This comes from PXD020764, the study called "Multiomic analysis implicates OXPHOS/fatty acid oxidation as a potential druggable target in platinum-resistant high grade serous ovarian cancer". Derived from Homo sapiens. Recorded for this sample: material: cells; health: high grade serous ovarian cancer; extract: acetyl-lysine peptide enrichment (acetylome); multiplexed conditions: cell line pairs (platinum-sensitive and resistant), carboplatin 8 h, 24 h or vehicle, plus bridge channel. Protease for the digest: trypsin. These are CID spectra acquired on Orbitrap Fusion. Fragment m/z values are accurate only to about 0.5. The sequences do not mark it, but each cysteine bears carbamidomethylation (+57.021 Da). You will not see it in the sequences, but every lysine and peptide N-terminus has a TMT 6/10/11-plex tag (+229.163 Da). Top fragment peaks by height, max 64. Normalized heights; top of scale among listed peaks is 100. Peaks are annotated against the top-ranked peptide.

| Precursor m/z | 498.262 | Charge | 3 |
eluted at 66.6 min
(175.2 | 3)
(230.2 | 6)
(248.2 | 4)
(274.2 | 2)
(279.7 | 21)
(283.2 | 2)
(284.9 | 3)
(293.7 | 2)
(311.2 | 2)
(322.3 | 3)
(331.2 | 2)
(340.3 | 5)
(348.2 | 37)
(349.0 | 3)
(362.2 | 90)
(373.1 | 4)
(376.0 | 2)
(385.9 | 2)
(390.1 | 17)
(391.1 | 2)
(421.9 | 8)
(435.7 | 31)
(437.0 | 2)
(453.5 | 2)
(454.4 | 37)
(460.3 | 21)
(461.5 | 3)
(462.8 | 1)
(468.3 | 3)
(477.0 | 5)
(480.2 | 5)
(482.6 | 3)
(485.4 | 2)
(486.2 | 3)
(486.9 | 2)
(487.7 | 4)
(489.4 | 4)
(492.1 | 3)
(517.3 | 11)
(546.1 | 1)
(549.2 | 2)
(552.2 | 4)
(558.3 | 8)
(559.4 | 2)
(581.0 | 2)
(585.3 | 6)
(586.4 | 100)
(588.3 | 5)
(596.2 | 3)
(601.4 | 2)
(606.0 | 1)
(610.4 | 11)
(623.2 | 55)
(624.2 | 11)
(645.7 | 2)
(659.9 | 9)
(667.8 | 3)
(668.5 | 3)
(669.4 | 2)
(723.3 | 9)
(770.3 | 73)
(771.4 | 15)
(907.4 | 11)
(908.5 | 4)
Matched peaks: y1 175.2, y2 274.2, b4^2 or a1 362.2, b1 390.1, b1 M+1 391.1, b5^2 435.7, y6^2 454.4, y3 460.3, b6^2 517.3, y8^2 552.2, a3 558.3, b3 586.4, b7^2 610.4, y4 623.2, y4 M+1 624.2, b8^2 659.9, b4 723.3, y5 770.3, y5 M+1 771.4, y6 907.4, y6 M+1 908.5
Candidate: CPVHFYWVR [confident, 99%]
PTMs: only the fixed ones; Formula: C69[13C]4H102N17[15N]O14S; Monoisotopic mass: 1491.7648 Da; Protein match: Large ribosomal subunit protein mL65 (MRPS30, Q9NP92); Location: 204-212; Organism: Homo sapiens; Observed mass: 1491.764 Da; Residues the ladder does not order: P2-V3